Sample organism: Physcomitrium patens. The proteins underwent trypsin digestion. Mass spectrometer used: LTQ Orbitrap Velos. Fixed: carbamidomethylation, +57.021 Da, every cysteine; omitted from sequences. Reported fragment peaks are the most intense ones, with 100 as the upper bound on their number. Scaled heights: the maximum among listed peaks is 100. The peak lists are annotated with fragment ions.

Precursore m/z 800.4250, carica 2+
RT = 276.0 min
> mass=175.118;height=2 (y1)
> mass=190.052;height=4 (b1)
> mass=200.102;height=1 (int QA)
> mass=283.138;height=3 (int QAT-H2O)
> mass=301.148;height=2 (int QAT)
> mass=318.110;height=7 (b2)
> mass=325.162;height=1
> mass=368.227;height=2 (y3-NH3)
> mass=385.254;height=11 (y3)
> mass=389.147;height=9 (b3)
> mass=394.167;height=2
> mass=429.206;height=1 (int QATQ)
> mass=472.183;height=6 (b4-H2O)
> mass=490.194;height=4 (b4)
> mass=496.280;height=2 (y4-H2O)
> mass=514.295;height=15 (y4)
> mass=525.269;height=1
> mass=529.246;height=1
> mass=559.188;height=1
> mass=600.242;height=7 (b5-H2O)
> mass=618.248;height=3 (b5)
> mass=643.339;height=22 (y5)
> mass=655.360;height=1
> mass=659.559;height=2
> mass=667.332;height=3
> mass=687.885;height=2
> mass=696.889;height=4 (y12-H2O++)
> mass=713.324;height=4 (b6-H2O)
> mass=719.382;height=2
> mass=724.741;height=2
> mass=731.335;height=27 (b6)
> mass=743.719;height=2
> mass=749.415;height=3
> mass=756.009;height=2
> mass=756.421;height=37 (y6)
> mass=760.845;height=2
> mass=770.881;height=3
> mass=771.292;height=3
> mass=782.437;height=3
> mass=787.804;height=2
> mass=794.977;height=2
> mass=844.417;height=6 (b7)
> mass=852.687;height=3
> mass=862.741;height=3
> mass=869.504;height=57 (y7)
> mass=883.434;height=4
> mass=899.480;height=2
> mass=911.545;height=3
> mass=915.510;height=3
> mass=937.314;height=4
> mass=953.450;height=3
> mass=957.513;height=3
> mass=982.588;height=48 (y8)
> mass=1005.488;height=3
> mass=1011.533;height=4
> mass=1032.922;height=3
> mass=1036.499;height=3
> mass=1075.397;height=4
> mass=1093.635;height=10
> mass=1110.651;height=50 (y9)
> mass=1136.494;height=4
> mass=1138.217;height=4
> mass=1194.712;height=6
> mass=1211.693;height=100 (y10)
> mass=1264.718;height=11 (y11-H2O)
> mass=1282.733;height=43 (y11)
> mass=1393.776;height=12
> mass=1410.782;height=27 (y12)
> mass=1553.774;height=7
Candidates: {"(ac)-M(ox)QATQLLLEEPIR": 0.99}
Neutral mass: 1598.835 Da; Order taken from the database: P11-I12